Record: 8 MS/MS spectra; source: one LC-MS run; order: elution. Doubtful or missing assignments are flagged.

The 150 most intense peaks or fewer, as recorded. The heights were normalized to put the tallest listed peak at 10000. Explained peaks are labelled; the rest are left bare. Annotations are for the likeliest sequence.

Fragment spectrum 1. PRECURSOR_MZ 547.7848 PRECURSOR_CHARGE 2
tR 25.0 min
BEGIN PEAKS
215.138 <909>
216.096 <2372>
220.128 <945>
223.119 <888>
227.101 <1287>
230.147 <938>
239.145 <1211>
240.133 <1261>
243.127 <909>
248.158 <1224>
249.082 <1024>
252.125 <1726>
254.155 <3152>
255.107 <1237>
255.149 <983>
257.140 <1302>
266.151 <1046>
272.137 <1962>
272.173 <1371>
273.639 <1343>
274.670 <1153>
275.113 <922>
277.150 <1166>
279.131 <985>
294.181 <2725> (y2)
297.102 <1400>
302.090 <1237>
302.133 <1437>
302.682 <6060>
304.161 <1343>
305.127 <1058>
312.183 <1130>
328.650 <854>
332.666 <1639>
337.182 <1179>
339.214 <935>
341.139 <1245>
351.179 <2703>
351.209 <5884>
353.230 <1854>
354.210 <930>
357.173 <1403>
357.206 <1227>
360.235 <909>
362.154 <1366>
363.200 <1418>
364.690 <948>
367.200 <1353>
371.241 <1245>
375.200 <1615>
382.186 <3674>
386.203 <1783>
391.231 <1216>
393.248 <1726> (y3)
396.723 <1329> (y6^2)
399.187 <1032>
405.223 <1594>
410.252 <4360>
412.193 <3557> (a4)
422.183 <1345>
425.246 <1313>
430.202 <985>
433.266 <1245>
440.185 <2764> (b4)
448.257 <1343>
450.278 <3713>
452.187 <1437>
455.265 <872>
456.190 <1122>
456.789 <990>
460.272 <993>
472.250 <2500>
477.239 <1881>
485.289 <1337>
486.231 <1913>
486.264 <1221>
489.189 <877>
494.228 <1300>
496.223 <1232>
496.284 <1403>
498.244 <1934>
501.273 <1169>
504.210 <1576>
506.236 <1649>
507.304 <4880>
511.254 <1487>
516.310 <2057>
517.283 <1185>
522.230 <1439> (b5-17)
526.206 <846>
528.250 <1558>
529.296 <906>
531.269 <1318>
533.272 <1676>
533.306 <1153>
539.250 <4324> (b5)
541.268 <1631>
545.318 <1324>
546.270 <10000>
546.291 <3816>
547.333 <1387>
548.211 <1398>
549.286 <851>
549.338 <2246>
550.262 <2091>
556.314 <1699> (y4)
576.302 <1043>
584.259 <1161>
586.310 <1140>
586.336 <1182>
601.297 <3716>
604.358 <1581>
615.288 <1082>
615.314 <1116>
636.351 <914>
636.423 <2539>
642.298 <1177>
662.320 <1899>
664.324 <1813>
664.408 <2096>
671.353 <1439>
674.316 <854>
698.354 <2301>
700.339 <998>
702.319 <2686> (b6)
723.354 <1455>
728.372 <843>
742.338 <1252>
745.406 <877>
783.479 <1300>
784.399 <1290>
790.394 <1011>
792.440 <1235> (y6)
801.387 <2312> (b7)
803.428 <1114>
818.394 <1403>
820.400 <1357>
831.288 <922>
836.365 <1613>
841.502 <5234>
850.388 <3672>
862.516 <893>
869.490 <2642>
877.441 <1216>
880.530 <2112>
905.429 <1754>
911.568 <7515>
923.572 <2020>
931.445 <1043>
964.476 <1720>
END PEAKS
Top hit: STNHVYVFK (confidence 55%)

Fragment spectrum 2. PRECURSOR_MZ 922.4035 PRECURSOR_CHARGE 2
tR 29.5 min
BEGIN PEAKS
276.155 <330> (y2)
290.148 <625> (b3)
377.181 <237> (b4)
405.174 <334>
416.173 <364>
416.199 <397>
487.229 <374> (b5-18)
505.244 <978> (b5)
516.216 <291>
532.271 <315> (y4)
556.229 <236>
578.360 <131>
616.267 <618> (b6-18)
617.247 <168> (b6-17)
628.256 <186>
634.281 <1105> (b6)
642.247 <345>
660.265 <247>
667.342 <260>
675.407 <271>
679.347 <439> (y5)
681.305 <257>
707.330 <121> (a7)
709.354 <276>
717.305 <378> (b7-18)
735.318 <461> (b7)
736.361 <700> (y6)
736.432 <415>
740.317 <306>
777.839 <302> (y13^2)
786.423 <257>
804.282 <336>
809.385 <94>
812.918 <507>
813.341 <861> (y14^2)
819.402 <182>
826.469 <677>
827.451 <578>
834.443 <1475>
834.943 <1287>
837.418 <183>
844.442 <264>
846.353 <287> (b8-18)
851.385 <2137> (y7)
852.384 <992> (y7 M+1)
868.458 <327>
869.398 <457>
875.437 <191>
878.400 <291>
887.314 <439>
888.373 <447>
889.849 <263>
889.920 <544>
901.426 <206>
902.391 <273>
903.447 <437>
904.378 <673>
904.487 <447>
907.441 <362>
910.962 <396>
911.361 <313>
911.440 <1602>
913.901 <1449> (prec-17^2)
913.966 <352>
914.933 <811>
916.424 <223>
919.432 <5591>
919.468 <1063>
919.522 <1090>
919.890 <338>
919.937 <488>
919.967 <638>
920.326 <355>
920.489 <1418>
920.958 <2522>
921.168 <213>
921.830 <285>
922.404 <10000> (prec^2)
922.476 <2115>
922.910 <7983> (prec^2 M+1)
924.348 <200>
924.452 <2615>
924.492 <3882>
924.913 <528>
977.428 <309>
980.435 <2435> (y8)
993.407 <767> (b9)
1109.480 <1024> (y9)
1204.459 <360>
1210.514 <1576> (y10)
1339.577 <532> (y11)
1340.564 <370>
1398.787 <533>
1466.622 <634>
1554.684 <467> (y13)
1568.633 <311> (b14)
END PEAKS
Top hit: FAASQETEEN[Deamidated]GFQQEK (confidence 99%)
Modified residues: deamidation on N10
Backbone bonds with an ion: 12 of 15
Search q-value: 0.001

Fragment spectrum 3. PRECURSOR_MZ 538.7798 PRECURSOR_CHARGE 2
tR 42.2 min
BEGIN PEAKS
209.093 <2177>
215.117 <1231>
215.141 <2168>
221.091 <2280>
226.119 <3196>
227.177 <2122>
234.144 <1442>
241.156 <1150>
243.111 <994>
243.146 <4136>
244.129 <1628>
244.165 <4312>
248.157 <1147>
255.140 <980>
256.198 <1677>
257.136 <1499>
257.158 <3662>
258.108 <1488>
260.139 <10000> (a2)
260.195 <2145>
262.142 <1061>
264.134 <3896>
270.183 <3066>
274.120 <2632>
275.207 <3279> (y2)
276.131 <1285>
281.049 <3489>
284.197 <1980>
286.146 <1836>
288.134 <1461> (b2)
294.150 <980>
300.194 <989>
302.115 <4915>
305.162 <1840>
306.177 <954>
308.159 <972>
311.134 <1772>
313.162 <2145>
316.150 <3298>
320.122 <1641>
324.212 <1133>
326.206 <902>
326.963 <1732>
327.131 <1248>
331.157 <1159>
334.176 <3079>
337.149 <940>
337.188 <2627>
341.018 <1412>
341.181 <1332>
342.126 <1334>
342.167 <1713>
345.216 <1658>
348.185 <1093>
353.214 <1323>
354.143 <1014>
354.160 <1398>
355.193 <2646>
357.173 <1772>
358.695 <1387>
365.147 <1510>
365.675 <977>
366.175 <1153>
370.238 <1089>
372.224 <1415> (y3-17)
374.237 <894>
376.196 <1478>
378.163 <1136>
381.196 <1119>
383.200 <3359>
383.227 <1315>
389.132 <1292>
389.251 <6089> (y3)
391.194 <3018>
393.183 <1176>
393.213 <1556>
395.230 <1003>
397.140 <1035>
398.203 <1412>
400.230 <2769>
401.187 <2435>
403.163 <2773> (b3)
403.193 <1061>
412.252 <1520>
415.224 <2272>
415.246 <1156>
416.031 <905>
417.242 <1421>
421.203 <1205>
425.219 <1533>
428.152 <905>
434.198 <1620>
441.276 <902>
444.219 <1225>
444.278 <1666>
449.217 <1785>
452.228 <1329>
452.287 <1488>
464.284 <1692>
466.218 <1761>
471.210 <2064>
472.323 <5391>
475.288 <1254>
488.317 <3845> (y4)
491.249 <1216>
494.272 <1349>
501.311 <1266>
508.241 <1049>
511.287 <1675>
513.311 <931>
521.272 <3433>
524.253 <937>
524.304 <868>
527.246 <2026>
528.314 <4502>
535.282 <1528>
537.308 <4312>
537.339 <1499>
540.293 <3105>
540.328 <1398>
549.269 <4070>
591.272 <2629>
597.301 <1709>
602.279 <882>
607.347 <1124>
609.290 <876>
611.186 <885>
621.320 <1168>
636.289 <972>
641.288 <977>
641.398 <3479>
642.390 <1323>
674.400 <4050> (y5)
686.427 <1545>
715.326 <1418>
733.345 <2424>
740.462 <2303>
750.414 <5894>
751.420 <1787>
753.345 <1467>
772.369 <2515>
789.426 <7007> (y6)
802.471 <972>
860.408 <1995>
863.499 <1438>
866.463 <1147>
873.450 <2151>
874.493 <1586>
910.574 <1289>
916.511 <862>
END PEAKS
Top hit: TWDWVNKK (confidence 98%)
Modified residues: none
Backbone bonds with an ion: 5 of 7
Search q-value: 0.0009
Termini: one end was not made by the enzyme

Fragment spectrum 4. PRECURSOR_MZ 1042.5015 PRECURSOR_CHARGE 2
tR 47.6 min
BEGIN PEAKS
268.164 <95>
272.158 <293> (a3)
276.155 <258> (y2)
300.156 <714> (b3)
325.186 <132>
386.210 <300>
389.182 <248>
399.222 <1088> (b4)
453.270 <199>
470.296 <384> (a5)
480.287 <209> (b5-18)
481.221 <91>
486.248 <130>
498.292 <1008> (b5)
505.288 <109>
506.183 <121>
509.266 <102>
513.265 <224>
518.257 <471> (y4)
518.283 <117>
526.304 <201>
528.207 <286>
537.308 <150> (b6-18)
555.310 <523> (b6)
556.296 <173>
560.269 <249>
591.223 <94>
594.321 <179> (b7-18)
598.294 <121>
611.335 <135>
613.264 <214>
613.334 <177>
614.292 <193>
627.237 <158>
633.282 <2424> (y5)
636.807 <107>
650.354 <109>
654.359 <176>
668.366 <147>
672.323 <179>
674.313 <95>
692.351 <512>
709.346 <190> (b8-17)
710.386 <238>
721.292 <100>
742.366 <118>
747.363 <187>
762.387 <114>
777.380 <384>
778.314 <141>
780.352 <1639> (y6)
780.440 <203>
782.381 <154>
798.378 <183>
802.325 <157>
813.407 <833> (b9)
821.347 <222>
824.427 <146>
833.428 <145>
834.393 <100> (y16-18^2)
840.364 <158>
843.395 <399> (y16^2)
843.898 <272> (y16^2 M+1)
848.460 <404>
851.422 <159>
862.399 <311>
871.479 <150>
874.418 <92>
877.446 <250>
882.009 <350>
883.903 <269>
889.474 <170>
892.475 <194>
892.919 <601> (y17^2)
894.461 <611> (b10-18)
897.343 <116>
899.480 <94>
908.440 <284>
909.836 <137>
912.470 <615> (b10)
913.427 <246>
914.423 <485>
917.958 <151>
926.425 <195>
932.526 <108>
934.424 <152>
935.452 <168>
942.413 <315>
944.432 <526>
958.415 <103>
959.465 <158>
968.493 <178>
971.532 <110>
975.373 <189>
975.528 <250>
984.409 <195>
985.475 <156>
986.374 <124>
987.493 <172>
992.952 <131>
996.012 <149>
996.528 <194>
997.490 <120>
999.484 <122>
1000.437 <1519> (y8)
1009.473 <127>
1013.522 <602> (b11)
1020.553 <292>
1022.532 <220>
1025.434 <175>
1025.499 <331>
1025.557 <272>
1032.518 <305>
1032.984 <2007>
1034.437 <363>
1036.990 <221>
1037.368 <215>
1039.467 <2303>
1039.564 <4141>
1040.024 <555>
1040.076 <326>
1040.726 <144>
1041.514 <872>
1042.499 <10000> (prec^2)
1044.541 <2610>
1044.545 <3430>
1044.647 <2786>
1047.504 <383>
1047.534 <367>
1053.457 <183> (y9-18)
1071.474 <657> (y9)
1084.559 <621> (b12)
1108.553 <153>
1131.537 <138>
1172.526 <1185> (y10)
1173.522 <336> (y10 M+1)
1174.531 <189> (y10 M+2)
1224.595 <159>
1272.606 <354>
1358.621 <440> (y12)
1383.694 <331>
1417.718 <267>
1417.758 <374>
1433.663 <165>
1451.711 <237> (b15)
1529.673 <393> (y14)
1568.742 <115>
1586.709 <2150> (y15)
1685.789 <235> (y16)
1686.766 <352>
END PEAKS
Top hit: GEIVVGGNSVTAGYFN[Deamidated]NQEK (confidence 95%)
Modified residues: deamidation on N16
Backbone bonds with an ion: 13 of 19
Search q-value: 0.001

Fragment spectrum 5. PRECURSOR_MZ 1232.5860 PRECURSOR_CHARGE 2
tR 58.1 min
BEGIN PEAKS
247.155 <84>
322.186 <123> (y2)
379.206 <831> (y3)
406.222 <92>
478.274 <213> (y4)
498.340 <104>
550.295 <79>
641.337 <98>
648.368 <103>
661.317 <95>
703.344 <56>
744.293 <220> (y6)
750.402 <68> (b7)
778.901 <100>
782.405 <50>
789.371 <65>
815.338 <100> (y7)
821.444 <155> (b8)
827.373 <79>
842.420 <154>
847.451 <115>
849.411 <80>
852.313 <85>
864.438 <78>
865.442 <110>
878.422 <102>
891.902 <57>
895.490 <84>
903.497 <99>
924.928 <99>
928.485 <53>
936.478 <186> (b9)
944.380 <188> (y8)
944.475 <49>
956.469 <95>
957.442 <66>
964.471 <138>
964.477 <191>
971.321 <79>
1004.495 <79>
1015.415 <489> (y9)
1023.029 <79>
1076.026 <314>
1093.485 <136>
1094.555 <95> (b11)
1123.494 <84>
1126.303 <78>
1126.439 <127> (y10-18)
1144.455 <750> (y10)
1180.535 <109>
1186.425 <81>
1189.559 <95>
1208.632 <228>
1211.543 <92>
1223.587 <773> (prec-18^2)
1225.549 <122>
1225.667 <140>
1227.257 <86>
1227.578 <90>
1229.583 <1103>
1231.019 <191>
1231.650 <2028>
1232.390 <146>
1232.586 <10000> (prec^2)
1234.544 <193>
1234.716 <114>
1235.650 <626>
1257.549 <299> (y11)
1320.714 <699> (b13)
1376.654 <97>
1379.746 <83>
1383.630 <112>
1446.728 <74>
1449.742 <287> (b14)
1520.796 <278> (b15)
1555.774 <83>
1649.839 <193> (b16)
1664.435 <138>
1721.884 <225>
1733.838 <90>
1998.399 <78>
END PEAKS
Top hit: AVVELHTADGTLIEAEAC[Trioxidation]DVGFR (confidence 85%)
Modified residues: trioxidation on C18
Backbone bonds with an ion: 13 of 22

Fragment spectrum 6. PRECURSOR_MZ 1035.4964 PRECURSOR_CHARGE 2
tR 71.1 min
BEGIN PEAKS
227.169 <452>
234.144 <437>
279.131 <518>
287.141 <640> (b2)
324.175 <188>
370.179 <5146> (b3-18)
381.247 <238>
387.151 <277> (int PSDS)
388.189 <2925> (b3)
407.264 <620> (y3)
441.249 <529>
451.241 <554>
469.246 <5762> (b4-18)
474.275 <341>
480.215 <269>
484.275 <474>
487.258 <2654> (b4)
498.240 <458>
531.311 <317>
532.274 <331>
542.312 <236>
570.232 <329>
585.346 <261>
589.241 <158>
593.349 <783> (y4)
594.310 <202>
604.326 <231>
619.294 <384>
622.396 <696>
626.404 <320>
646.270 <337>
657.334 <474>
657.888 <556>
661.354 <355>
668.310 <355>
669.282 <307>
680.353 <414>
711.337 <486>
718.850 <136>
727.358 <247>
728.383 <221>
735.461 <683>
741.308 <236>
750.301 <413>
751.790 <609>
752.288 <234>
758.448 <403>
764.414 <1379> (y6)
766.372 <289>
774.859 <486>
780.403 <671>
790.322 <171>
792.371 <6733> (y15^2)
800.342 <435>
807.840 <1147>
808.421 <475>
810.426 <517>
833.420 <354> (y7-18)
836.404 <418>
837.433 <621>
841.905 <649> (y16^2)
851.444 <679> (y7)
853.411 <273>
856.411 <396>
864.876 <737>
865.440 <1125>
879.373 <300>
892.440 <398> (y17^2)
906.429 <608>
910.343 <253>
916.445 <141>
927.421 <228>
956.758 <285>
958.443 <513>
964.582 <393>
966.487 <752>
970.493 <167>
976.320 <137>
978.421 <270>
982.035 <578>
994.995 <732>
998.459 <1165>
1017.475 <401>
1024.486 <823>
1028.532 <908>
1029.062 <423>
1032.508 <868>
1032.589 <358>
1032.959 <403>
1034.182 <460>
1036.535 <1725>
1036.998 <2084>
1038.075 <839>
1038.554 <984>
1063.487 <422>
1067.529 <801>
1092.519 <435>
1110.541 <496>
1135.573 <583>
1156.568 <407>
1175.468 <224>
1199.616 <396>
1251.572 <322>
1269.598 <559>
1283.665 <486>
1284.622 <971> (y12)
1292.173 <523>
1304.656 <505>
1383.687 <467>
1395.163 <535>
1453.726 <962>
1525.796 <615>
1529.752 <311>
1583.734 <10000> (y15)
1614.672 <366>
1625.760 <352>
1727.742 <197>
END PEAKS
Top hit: [Delta:H(2)C(2)]-LM[Oxidation]TVPSDSTTGSSGNWLFK (confidence 40%)

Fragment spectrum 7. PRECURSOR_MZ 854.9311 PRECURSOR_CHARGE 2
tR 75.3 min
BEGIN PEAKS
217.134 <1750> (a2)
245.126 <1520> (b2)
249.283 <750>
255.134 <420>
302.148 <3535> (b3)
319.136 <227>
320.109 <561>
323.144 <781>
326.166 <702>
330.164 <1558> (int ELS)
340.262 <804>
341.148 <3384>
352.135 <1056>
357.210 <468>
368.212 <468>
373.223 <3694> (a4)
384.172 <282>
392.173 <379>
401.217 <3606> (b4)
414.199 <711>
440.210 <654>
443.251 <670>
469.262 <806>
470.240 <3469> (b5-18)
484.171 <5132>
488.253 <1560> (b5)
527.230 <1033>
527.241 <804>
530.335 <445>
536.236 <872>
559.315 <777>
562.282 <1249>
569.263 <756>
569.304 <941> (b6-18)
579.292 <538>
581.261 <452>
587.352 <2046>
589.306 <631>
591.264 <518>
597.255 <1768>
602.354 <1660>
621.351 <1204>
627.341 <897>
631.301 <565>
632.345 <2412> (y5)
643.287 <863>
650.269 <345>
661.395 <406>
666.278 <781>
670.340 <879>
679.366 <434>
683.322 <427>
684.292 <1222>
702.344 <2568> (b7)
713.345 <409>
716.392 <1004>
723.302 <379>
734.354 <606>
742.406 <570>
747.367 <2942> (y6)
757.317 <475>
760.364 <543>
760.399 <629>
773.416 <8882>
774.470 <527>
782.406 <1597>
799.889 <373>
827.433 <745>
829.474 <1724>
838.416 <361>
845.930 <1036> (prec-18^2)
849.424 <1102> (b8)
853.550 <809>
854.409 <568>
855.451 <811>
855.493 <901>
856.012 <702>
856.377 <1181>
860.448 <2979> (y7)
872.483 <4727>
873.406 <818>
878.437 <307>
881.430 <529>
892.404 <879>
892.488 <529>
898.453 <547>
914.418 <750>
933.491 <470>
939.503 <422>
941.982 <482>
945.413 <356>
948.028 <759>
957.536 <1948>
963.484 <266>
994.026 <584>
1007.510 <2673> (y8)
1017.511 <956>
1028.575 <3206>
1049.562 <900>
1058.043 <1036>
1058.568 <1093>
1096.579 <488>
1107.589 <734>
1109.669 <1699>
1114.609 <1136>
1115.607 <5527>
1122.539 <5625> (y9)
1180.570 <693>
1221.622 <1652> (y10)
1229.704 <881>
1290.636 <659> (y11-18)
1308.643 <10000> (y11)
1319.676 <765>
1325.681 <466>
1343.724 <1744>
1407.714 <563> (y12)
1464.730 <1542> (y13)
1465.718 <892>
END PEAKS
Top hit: [Delta:H(2)C(2)]-AFGVSVDFIDQELSR (confidence 85%)
Modified residues: an acetaldehyde adduct on the N-terminus
Backbone bonds with an ion: 9 of 14
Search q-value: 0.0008

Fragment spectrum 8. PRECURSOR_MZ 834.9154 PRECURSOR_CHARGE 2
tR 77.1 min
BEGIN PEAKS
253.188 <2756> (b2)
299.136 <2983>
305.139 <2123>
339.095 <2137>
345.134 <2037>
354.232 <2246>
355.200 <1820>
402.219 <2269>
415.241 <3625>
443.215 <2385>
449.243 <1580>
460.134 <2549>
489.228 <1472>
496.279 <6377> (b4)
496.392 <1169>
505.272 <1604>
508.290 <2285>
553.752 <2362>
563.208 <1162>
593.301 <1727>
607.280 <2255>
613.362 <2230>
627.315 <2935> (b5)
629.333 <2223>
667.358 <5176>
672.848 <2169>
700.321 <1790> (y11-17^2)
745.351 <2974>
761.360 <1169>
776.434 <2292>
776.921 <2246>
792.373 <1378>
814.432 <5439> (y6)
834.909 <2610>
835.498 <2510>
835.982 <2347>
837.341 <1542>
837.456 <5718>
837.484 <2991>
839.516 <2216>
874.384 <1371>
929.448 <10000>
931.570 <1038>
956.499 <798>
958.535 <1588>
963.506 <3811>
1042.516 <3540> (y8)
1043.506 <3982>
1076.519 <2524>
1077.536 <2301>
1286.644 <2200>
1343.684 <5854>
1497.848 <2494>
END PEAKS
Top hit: [Delta:H(2)C(2)]-LLENMPMPWEQVR (confidence 35%)

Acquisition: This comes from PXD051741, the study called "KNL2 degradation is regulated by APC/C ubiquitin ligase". The sample is from Arabidopsis thaliana. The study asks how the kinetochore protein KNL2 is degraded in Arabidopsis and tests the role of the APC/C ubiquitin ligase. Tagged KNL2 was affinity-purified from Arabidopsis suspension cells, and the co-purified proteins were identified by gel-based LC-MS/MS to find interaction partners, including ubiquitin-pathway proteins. Sample conditions: extract: IgG bead affinity purification, in-gel tryptic digest. Proteolysis was carried out with trypsin. Spectrometer: maXis.